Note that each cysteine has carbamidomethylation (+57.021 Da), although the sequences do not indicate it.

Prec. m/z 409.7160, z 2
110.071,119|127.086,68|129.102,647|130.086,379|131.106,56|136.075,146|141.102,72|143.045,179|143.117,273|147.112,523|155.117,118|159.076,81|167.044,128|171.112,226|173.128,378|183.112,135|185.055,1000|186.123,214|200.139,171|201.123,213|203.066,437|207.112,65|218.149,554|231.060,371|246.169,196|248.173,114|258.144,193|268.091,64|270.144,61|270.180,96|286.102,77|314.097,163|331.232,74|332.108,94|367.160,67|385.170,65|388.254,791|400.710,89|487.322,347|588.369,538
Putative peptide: DDTVGLAK (high)
Elemental formula: C34H59N9O14 | Calculated mass: 817.4181 Da | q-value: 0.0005 | Neutral mass: 817.417 Da
Fragment annotation:
* 129.102 = y1-H2O
* 130.086 = y1-NH3
* 143.117 = int(GL-CO)
* 147.112 = y1
* 171.112 = int(GL)
* 200.139 = y2-H2O
* 201.123 = y2-NH3
* 203.066 = a2
* 218.149 = y2
* 231.060 = b2
* 258.144 = int(TVG)
* 270.180 = int(VGL)
* 314.097 = b3-H2O
* 331.232 = y3
* 332.108 = b3
* 388.254 = y4
* 400.710 = precursor-H2O++
* 487.322 = y5
* 588.369 = y6

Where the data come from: Sample origin: Brugia malayi. Sample conditions: material: microfilariae; time: microfilariae; treatment: PNGase F deglycosylation in 18O water; extract: total tryptic peptides (no enrichment). Cleaved with trypsin. Run on Q Exactive, fragmented with HCD.